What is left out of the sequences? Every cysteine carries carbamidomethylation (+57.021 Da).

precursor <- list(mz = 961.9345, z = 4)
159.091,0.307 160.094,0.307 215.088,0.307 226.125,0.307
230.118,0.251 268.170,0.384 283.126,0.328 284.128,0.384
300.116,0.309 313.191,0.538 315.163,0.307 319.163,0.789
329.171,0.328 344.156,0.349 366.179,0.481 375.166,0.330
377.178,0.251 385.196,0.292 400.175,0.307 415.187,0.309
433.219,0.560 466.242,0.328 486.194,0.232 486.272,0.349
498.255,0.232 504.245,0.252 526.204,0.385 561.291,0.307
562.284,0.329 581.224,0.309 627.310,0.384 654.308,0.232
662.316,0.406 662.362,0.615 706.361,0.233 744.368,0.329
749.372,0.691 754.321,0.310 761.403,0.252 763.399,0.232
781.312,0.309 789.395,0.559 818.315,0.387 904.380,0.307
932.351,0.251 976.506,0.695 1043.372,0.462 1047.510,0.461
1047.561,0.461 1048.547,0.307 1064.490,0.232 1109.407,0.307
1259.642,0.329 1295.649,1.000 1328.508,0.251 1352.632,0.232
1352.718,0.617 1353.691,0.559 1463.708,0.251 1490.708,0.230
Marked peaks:
1295.649	y12
319.163	y3
976.506	y9
789.395	y15^2
313.191	b3
1043.372	b9-NH3
344.156	NQT internal
744.368	y7-NH3
415.187	AIDD internal
159.091	imm(W)
561.291	y5
761.403	y7
932.351	b8
1328.508	b12-H2O
1463.708	y14-NH3
Match: QAIDDDCNQTGQMTAGFLDWPQGTFASQVTLEGDK (low)
Measured neutral mass: 3843.709 Da

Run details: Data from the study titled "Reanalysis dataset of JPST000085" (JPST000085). The sample material stems from Homo sapiens. iPSC (585A1) protein digest analysed without prefractionation on a 2-m monolithic silica C18 capillary column, TripleTOF 5600; searched with ProteinPilot, X!Tandem and Comet against UniProt/Swiss-Prot human, 1% FDR. Conditions of this sample: strain: 585A1 induced pluripotent stem cell line; material: cells. Digestion of the proteins employed trypsin. The peptides were measured on TripleTOF 5600.